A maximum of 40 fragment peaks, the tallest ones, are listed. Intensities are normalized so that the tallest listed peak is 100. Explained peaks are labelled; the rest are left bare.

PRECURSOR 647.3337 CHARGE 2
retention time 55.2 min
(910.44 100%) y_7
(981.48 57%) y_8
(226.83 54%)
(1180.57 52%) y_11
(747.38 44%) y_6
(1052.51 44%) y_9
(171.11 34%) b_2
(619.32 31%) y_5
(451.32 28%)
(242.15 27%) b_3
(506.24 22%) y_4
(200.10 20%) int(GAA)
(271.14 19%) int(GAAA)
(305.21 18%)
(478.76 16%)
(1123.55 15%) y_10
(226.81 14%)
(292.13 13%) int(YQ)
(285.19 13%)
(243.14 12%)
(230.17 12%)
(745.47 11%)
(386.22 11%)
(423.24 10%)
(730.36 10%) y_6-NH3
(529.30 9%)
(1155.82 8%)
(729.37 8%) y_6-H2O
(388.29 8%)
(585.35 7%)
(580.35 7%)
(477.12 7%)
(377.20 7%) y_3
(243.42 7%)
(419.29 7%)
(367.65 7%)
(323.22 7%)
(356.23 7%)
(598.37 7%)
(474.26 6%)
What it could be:
1. IGAAAYQLEAMR [99%]
Mass error: -1.4 ppm; Share of listed intensity explained: 63%; Bond coverage: 9 of 11; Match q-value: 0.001; Source protein: Acyl-coenzyme A dehydrogenase (Bd2174, Q6ML47); Location: 429-440; Precursor neutral mass: 1292.653 Da; Order not fixed by the main ion series: A10-R12

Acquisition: The digesting enzyme was trypsin. Instrument used: Orbitrap Fusion Lumos.